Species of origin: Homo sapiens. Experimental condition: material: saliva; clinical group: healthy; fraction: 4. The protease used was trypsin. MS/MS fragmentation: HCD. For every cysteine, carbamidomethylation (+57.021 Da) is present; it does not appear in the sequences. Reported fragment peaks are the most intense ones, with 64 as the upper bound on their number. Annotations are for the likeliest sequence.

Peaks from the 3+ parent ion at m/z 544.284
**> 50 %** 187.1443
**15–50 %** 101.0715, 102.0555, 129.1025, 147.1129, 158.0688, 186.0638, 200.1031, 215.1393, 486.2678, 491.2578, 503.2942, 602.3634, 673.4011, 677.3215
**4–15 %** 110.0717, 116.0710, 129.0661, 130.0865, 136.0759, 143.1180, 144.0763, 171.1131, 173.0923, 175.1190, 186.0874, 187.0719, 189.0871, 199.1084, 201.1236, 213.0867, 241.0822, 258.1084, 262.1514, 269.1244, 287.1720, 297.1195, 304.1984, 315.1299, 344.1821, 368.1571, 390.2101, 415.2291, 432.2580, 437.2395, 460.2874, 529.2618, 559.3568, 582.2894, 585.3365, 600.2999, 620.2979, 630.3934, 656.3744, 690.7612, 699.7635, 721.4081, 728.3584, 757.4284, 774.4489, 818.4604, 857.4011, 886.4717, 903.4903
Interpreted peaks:
147.1129  y1 +K
304.1984  y2 +R[Deamidated]
432.2580  y3 +Q
503.2942  y4 +A
602.3634  y5 +V
673.4011  y6 +A
774.4489  y7 +T
903.4903  y8 +E
215.1393  b2 +TL
344.1821  b3 +E
529.2618  b5 +GQ
600.2999  b6 +A
728.3584  b7 +Q
857.4011  b8 +E
129.1025  y1-H2O
130.0865  y1-NH3
287.1720  y2-NH3
415.2291  y3-NH3
486.2678  y4-NH3
585.3365  y5-NH3
656.3744  y6-NH3
757.4284  y7-NH3
886.4717  y8-NH3
582.2894  b6-H2O
187.1443  a2
143.1180  internal AV-CO
171.1131  internal AV
173.0923  internal TA
186.0874  internal GQ
187.0719  internal EG
200.1031  internal QA
258.1084  internal QE
297.1195  internal EGQ-H2O
315.1299  internal EGQ
101.0715  imm(Q)
102.0555  imm(E)
Top hit: TLEGQAQETAVAQR[Deamidated]K - 0.98
Mods: citrullination on R14
Source protein: Protein AHNAK2 (AHNAK2, Q8IVF2)
Protein's organism: Homo sapiens
Neutral mass: 1629.830 Da
Order not shown by the fragments: T1-L2, G4-Q5